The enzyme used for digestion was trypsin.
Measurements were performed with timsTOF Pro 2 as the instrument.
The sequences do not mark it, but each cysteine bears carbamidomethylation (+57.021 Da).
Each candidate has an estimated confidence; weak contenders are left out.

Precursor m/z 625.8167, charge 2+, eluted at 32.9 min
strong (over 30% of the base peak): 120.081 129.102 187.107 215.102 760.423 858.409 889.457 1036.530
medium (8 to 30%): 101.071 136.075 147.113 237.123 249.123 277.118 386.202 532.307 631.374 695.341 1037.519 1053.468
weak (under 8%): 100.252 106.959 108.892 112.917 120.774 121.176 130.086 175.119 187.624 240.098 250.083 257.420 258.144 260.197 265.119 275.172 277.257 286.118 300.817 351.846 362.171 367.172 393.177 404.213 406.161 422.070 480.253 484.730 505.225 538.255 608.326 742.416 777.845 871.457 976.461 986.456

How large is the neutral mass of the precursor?
1249.619 Da, which is the difference m/z − 1.00728 multiplied by 2.

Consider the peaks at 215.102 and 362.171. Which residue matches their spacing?
Here the gap is 147.069, a match for phenylalanine (F) with its residue mass of 147.068.

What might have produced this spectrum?
DVFEEVKEQK
Confidence: 0.99

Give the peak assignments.
y8 1036.530 | a2 187.107 | F immonium 120.081 | y7 889.457 | y6 760.423 | b2 215.102 | y1-H2O 129.102 | y1 147.113 | FE internal 277.118 | y5 631.374 | Q immonium 101.071 | y4 532.307 | FE-CO internal 249.123 | y3-H2O 386.202 | y7-H2O 871.457 | b8 976.461 | y3 404.213 | y2-NH3 258.144 | FEE internal 406.161 | b3 362.171 | y6-H2O 742.416 | y2 275.172 | y1-NH3 130.086 | VFEE internal 505.225